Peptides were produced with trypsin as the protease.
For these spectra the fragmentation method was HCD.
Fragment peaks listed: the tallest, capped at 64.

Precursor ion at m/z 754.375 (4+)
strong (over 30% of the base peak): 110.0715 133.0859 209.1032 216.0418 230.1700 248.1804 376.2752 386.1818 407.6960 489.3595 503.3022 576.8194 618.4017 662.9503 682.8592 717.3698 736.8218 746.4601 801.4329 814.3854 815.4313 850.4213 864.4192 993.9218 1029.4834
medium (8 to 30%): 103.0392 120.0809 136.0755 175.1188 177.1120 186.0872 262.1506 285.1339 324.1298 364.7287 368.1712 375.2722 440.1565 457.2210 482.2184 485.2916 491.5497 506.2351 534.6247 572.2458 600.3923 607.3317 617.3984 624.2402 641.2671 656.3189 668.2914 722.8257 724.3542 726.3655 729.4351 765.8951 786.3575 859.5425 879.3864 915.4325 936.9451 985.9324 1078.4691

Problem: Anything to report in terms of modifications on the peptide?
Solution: Yes, it bears a TMT 6/10/11-plex tag on the N-terminus, phosphorylation on S12, phosphorylation on Y15 and a TMT 6/10/11-plex tag on K22.

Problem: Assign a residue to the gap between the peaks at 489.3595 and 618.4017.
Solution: The spacing comes out at 129.0422. That corresponds to glutamate (E), residue mass 129.0426.

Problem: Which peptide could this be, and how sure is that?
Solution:
1. [TMT6plex]-ATTPPNQGRPDS[Phospho]PVY[Phospho]ANLQELK[TMT6plex]: 0.99

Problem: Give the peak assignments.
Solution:
136.0755,Y immonium
186.0872,internal-QG
216.0418,Y(ph) immonium
230.1700,cleaved tag
364.7287,y4-18^2
376.2752,y1
440.1565,internal-PVY[Phospho]
485.2916,b3-18
489.3595,y2
503.3022,b3
576.8194,b9^2
600.3923,y3-18
618.4017,y3
682.8592,b11^2
717.3698,b12-98^2
729.4351,y4-17
746.4601,y4
765.8951,b13-98^2
815.4313,b14-98^2
859.5425,y5
864.4192,b14^2
936.9451,b15-98^2
985.9324,b15^2
1029.4834,b17-98^2
1078.4691,b17^2

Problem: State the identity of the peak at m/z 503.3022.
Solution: The peak at m/z 503.3022 comes from b3, that is, the first 3 residues (ATT), charge 1+.

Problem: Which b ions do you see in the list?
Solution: b3, b9, b11, b14, b15 and b17.